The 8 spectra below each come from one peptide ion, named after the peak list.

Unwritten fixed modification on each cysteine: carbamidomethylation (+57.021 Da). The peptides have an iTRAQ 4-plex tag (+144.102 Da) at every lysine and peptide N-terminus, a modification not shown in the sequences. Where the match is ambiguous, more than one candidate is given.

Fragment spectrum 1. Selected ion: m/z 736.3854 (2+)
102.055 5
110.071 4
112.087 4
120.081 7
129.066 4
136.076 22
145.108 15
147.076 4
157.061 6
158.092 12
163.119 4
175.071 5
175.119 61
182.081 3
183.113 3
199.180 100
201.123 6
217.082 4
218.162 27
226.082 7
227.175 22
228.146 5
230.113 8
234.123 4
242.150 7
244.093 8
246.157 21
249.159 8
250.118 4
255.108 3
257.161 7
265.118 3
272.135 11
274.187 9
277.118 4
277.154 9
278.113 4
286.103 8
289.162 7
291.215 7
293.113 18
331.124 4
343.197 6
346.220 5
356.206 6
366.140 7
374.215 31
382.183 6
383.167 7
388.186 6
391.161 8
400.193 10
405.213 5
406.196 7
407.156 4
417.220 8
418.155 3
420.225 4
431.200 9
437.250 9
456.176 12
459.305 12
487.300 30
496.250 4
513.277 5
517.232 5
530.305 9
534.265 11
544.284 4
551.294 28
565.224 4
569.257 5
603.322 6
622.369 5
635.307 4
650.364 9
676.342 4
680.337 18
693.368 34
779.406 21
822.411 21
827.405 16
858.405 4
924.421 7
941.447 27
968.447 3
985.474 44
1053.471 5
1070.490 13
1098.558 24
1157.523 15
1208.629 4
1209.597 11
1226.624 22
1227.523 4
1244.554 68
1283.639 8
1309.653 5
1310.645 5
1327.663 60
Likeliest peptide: TQLYEYLQNR (confidence 0.99)
Peaks accounted for:
175.119 y1
985.474 y7
693.368 y5
374.215 b2
487.300 b3
218.162 a1
1098.558 y8
136.076 immonium Y
1226.624 y9
822.411 y6
246.157 b1
779.406 b5
145.108 cleaved tag
459.305 a3
158.092 y1-NH3
456.176 YEY internal
272.135 y2-NH3
1209.597 y9-NH3
400.193 y3-NH3
650.364 b4
530.305 y4
417.220 y3
406.196 LYE internal
289.162 y2
356.206 b2-H2O
388.186 LYE-H2O internal
405.213 QLY internal
513.277 y4-NH3
346.220 a2
102.055 immonium E
622.369 a4
569.257 LYEY internal
676.342 y5-NH3
112.087 immonium R-NH3
968.447 y7-NH3

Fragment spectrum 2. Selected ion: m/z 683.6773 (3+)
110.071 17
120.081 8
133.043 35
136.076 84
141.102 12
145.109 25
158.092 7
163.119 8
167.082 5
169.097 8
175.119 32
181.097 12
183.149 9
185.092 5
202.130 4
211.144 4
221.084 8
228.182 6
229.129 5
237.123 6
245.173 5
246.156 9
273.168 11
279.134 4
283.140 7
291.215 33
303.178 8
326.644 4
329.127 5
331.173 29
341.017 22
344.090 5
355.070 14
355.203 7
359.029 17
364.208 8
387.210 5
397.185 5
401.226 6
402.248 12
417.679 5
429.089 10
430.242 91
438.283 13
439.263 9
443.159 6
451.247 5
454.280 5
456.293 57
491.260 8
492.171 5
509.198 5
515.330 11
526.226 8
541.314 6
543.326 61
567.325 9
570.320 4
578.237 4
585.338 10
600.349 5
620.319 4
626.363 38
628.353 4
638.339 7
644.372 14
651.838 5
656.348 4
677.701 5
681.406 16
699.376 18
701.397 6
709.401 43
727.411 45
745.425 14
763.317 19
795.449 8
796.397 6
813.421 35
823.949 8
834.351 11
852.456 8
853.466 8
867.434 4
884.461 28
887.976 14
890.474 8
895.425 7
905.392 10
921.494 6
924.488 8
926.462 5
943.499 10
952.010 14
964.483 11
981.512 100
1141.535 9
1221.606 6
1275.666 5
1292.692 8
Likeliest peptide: GEVITTYCPANNEPIAR (confidence 0.99)
Peaks accounted for:
981.512 y9
430.242 b3
136.076 immonium Y
543.326 b4
456.293 y4
727.411 b6-H2O
626.363 b5-H2O
813.421 y7
133.043 immonium C(cam)
175.119 y1
331.173 b2
884.461 y8
145.109 cleaved tag
699.376 y6
644.372 b5
745.425 b6
438.283 y4-H2O
402.248 a3
141.102 PA-CO internal
964.483 y9-NH3
515.330 a4
585.338 y5
183.149 PI-CO internal
1141.535 y10
246.156 y2
439.263 y4-NH3
567.325 y5-H2O
526.226 PANNE internal
169.097 PA internal
890.474 b7-H2O
491.260 y9++
303.178 a2
283.140 PAN internal
158.092 y1-NH3
796.397 y7-NH3
329.127 CPA internal
229.129 y2-NH3
397.185 PANN internal
867.434 y8-NH3
202.130 b1
211.144 PI internal

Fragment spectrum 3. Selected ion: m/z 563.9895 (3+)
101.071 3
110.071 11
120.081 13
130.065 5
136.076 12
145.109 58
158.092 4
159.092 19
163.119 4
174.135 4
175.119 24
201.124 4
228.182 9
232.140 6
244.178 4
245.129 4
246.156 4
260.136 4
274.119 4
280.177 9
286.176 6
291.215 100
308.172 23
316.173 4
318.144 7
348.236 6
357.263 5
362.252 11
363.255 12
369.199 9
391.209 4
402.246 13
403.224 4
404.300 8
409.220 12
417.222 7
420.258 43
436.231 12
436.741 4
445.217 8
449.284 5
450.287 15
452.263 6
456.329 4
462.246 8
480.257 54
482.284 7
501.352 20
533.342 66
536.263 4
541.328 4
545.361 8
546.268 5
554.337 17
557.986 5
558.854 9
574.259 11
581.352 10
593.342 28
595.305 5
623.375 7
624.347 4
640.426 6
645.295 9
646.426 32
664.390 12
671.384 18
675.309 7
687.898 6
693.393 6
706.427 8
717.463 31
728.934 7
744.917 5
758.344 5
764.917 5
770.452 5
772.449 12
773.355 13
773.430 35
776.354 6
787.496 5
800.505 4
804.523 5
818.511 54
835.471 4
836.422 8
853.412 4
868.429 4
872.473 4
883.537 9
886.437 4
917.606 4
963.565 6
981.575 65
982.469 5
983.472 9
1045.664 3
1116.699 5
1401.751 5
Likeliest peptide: GNEEAQIFRPLK (confidence 0.99)
Peaks accounted for:
291.215 y1
145.109 cleaved tag
501.352 y3
773.355 b6
120.081 immonium F
574.259 b4
558.854 y8++
645.295 b5
404.300 y2
445.217 b3
417.222 a3
623.375 y9++
687.898 y10++
640.426 y4-NH3
546.268 a4
557.986 p-H2O+++
787.496 y5-NH3
744.917 y11++
1116.699 y8
804.523 y5
595.305 b9++
868.429 b7-H2O
316.173 b2
174.135 a1
917.606 y6
886.437 b7
1045.664 y7
101.071 immonium Q

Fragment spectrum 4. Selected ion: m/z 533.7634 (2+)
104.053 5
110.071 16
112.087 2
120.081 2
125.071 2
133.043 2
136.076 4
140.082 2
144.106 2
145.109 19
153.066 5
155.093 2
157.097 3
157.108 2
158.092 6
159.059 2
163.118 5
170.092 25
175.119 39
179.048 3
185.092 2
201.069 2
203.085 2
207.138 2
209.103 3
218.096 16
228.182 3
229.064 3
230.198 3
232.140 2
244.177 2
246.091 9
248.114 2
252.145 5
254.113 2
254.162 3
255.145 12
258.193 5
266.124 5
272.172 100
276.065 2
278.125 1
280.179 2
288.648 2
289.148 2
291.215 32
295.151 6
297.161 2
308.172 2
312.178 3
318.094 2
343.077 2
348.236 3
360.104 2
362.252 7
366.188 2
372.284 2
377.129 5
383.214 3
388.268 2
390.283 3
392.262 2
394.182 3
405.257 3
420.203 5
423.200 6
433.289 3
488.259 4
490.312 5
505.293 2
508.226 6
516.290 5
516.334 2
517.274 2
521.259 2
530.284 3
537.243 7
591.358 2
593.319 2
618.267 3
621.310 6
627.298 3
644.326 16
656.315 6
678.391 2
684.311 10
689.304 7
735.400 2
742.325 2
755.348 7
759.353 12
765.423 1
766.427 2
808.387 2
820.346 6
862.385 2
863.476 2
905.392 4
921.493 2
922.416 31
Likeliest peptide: YDNFAHR (confidence 0.99)
Peaks accounted for:
175.119 y1
145.109 cleaved tag
644.326 y5
110.071 immonium H
759.353 y6
684.311 b4
755.348 b5
537.243 b3
295.151 y2-NH3
158.092 y1-NH3
656.315 a4
423.200 b2
136.076 immonium Y
627.298 y5-NH3
383.214 y3
312.178 y2
530.284 y4
120.081 immonium F
308.172 b1
742.325 y6-NH3
112.087 immonium R-NH3
157.108 y1-H2O
280.179 a1
366.188 y3-NH3

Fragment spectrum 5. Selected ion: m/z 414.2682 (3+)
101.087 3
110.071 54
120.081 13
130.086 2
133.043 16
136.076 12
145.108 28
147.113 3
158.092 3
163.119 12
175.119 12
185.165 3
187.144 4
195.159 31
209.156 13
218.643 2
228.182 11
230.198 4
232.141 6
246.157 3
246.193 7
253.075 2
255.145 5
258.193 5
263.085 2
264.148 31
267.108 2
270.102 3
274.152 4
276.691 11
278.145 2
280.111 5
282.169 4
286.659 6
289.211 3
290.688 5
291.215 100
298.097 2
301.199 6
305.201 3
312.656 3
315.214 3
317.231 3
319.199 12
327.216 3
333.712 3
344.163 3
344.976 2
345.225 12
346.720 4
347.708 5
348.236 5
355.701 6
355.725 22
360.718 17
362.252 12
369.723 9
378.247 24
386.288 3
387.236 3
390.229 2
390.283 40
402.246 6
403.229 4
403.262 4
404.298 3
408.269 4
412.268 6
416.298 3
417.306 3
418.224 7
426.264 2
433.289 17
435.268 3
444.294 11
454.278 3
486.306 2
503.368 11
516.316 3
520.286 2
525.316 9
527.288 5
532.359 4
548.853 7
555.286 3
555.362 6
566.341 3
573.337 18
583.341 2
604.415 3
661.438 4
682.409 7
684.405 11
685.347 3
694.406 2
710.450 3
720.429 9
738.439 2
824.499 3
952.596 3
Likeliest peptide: KYGTLVK (confidence 0.90)
Peaks accounted for:
291.215 y1
390.283 y2
145.108 cleaved tag
360.718 b4-H2O++
209.156 b1++
136.076 immonium Y
319.199 b3++
503.368 y3
720.429 b4-H2O
369.723 b4++
290.688 b2++
408.269 p-H2O+++
661.438 y5
824.499 y6
604.415 y4
417.306 b1
426.264 b5++
738.439 b4

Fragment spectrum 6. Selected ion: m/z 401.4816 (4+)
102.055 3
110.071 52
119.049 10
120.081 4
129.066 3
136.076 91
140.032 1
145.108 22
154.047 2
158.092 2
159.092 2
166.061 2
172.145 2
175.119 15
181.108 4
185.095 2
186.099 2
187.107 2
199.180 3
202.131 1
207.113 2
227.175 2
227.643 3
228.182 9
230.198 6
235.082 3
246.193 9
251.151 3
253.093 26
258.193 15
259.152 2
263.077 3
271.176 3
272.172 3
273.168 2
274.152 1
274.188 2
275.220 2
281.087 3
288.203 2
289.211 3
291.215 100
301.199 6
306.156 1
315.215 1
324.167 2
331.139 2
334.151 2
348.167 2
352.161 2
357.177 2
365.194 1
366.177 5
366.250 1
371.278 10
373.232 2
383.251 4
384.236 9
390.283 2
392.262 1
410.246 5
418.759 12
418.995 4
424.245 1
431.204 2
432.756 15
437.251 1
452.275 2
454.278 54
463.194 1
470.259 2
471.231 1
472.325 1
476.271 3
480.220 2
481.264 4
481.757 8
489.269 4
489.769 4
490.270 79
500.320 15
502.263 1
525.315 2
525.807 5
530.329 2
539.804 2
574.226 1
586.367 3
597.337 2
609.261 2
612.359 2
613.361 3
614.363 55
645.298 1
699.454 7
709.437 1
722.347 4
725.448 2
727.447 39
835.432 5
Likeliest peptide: IIENLHDVAYK (confidence 0.99)
Peaks accounted for:
291.215 y1
136.076 immonium Y
490.270 b7++
614.363 b4
454.278 y2
110.071 immonium H
727.447 b5
253.093 HD internal
145.108 cleaved tag
258.193 b1
432.756 b6++
500.320 b3
371.278 b2
481.757 b7-NH3++
699.454 a5
230.198 a1
366.177 LHD internal
481.264 b7-H2O++
586.367 a4
227.643 y2++
102.055 immonium E
251.151 LH internal
525.315 y3
480.220 NLHD internal
357.177 IEN internal
274.188 y1-NH3
352.161 HDV internal
539.804 b8++
470.259 IENL internal
597.337 b4-NH3
709.437 b5-H2O
424.245 b6-NH3++
365.194 NLH internal
437.251 y2-NH3
472.325 a3

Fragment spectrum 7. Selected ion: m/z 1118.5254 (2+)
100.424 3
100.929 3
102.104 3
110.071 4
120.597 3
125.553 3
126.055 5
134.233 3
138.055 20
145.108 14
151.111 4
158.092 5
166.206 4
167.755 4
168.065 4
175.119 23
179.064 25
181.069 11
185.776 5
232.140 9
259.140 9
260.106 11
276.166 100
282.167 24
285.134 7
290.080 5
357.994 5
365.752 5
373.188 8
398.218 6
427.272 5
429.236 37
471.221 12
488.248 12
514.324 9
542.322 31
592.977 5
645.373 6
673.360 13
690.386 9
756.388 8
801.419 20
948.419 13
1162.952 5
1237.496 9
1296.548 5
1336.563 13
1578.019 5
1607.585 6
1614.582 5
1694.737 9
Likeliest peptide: HFIMQVVCEATQCPDTR (confidence 0.99)
Peaks accounted for:
276.166 y2
429.236 b2
542.322 b3
282.167 b1
175.119 y1
801.419 b5
145.108 cleaved tag
948.419 y8
673.360 b4
1336.563 y11
488.248 y4
471.221 y4-NH3
260.106 MQ internal
259.140 y2-NH3
1694.737 y14
1237.496 y10
514.324 a3
373.188 y3-H2O
290.080 CE internal
158.092 y1-NH3
110.071 immonium H

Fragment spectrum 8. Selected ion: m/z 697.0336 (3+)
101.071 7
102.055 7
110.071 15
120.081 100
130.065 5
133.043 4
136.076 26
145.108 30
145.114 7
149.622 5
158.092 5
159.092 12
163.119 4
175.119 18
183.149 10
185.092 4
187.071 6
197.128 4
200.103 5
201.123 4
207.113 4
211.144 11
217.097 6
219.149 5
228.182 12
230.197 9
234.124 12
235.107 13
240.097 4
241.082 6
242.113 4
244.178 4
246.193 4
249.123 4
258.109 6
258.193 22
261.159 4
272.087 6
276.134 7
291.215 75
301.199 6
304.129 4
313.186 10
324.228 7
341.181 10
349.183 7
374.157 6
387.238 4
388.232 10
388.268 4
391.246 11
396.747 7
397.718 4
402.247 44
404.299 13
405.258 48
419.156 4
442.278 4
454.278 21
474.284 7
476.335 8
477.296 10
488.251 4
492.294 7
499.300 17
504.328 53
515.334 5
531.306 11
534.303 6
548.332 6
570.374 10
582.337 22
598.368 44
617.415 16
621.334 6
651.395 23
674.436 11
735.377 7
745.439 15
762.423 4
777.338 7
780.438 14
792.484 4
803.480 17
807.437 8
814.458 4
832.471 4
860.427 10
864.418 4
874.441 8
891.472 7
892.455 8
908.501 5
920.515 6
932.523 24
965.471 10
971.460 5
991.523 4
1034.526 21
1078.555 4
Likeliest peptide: LPSGVFSSDFQEFVNK (confidence 0.99)
Peaks accounted for:
120.081 immonium F
291.215 y1
504.328 y3
405.258 y2
598.368 b5
145.108 cleaved tag
651.395 y4
258.193 b1
1034.526 b9
499.300 b4
745.439 b6
780.438 y5
235.107 FS internal
388.232 y2-NH3
341.181 PSGV internal
570.374 a5
230.197 a1
102.055 immonium E
891.472 y6-NH3
276.134 FQ internal
101.071 immonium Q
217.097 FS-H2O internal
258.109 QE internal
908.501 y6
207.113 FS-CO internal
814.458 b7-H2O
242.113 PSG internal
185.092 PS internal
762.423 y5-H2O
240.097 QE-H2O internal
488.251 PSGVF internal
832.471 b7
442.278 b3

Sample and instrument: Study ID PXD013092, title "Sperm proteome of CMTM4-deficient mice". Taxonomy: Mus musculus. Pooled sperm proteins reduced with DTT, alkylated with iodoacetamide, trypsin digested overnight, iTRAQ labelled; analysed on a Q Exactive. Peptides were produced with trypsin as the protease. Measurements were performed with Q Exactive as the instrument.